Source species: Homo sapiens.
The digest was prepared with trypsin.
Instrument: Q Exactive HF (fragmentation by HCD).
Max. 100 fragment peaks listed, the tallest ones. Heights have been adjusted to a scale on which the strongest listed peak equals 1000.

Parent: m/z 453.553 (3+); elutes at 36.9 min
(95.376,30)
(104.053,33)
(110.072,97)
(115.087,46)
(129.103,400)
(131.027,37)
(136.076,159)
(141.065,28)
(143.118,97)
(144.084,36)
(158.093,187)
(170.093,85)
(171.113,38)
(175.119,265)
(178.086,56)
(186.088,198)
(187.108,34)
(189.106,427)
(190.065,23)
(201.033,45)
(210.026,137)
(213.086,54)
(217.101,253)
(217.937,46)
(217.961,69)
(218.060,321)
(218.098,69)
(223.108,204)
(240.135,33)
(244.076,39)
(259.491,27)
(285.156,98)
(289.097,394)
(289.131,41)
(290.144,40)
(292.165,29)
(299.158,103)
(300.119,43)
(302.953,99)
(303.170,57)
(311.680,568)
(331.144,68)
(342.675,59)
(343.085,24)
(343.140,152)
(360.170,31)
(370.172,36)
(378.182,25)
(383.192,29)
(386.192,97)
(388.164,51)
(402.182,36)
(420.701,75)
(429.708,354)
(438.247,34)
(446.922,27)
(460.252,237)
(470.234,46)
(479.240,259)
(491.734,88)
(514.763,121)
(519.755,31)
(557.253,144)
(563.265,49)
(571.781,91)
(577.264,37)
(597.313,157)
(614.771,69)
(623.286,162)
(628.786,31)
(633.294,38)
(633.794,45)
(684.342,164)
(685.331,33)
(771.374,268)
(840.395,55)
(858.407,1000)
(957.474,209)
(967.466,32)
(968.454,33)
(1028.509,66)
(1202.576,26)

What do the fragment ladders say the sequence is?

Precursor: m/z 453.553; charge: 3+; neutral mass: 1357.637 Da.

From the C-terminus, the y series, with water plus one proton (19.018) as its origin:
y1 175.119: +156.101 = R
y2 290.144: +115.025 = D
y4 460.252: +170.108 = a gap (could be A + V, or G + L/I, in either order)
y5 597.313: +137.061 = H
y6 684.342: +87.029 = S
y7 771.374: +87.032 = S
y8 858.407: +87.033 = S
y9 957.474: +99.067 = V
y10 1028.509: +71.035 = A
Intact peptide (MH+) less the final y ion: 330.14 = residues not identified by this step

Starting from a proton (1.007), the b series reads from the N-terminus:
b2 217.101: +216.094 = a gap (could be D + T, or E + S, in either order)
b3 331.144: +114.043 = N
b4 402.182: +71.038 = A

Partial sequence: {216.094}NAVSSSH{170.108}DR.

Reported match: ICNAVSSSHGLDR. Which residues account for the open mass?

216.094 = IC (calculated 216.093)
170.108 = GL (calculated 170.106)
Total: 1357.641 Da calculated, 1357.637 Da from the precursor.

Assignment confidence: 99%
Assigned peaks: 175.119 (y1) | 290.144 (y2) | 460.252 (y4) | 597.313 (y5) | 299.158 (y5^2+) | 684.342 (y6) | 342.675 (y6^2+) | 771.374 (y7) | 386.192 (y7^2+) | 858.407 (y8) | 429.708 (y8^2+) | 957.474 (y9) | 479.240 (y9^2+) | 1028.509 (y10) | 514.763 (y10^2+) | 571.781 (y11^2+) | 623.286 (y12^2+) | 217.101 (b2) | 331.144 (b3) | 402.182 (b4) | 158.093 (y1-NH3) | 840.395 (y8-H2O) | 420.701 (y8-H2O^2+) | 470.234 (y9-H2O^2+) | 563.265 (y11-NH3^2+) | 614.771 (y12-NH3^2+) | 189.106 (a2) | 143.118 (int. AV-CO) | 171.113 (int. AV) | 186.088 (int. NA) | 187.108 (int. VS) | 190.065 (int. CN-CO) | 218.060 (int. CN) | 285.156 (int. NAV) | 289.097 (int. CNA) | 388.164 (int. CNAV) | 110.072 (imm. H)